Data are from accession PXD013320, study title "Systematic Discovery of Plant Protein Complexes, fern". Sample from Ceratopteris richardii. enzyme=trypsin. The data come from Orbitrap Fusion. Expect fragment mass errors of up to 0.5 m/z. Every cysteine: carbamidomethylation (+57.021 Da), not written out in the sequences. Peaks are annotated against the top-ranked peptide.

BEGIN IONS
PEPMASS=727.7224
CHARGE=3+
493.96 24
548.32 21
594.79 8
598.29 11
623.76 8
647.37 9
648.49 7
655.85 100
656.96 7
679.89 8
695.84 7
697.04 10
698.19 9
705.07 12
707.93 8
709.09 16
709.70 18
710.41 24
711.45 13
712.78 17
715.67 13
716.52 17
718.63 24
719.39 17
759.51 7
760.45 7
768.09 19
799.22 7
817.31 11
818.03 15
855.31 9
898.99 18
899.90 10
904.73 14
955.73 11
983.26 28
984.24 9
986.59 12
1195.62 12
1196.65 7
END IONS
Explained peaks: 655.85 = y17^3 | 983.26 = y17^2 | 493.96 = y8^2 | 548.32 = y4 | 768.09 = b14^2 | 898.99 = b16^2 or y15^2 | 712.78 = y12^2 | 986.59 = y8 | 1195.62 = b11 | 955.73 = b17^2 | 817.31 = b15^2 | 598.29 = b11^2 | 855.31 = y14^2 | 647.37 = y5 | 623.76 = y16^3 | 1196.65 = b11+i
Peptide call: TDPASERPVELPELVYIPR
Confidence: 0.99
Modifications: none | Chemical formula: C98H157N25O31 | Monoisotopic mass: 2180.1477 Da | Mass error: -1.1 ppm | Source protein: Lipoxygenase (KP509_04G079400, A0A8T2UUG6) | Position in protein: 242-260 | Protein's organism: Ceratopteris richardii | Measured neutral mass: 2180.145 Da | Order taken from the database: T1-D2, A4-S5, E6-R7, P8-L11, P12-L14, Y16-I17, P18-R19